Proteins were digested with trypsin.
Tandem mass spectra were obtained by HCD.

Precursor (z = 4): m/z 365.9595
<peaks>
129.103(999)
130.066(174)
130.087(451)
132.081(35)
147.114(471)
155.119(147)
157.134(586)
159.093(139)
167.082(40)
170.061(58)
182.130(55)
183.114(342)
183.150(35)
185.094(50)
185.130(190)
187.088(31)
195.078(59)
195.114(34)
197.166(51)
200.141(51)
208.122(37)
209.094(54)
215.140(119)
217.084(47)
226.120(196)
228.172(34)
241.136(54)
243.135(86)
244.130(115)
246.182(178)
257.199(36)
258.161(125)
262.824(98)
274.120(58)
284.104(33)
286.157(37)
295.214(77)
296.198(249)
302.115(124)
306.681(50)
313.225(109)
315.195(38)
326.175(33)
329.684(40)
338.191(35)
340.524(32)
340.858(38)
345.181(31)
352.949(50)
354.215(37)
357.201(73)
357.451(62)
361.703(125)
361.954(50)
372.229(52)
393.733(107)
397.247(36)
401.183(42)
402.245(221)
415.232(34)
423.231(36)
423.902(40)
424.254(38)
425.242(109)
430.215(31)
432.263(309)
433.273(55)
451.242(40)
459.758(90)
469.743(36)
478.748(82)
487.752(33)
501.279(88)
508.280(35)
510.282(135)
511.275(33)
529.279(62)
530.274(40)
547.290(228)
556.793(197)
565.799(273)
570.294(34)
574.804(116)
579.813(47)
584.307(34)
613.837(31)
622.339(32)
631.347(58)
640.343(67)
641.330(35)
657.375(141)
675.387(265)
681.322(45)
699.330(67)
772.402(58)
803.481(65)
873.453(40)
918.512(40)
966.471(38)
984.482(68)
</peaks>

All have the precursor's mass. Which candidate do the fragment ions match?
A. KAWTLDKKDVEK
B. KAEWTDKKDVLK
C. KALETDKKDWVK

Candidate C.

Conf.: 99%
Explained peaks:
ion	m/z
y1-H2O	129.10
internal AL-CO	157.13
y1	147.11
y1-NH3	130.09
b2-NH3	183.11
y3	432.26
y9-H2O^2	565.80
y5	675.39
b3-NH3	296.20
y4	547.29
y6^2	402.25
internal AL	185.13
y2	246.18
y5-H2O	657.38
immonium W	159.09
y8^2	510.28
internal WV-CO	258.16
precursor-NH3^4	361.70
internal DW	302.12
internal LE-CO	215.14
y9^2	574.80
internal DK	244.13
b3	313.23
b4-NH3	425.24
y6-NH3^2	393.73
y7^2	459.76
y8-H2O^2	501.28
internal LE	243.14
b3-H2O	295.21
y6	803.48
y4-H2O	529.28
y10^2	631.35
internal DW-CO	274.12
b2-H2O	182.13
internal DKK	372.23
b2	200.14
precursor-NH3^4 13C	361.95
internal TD	217.08
internal DWV	401.18
y7-NH3^2	451.24
y5-NH3^2	329.68
y7	918.51
b4-H2O	424.25
y8^3 13C	340.86
y3-NH3^2	208.12
internal WV	286.16
internal KK	257.20
y3-NH3	415.23
y2-H2O	228.17
y8^3	340.52
y10-H2O^2	622.34
internal TDK	345.18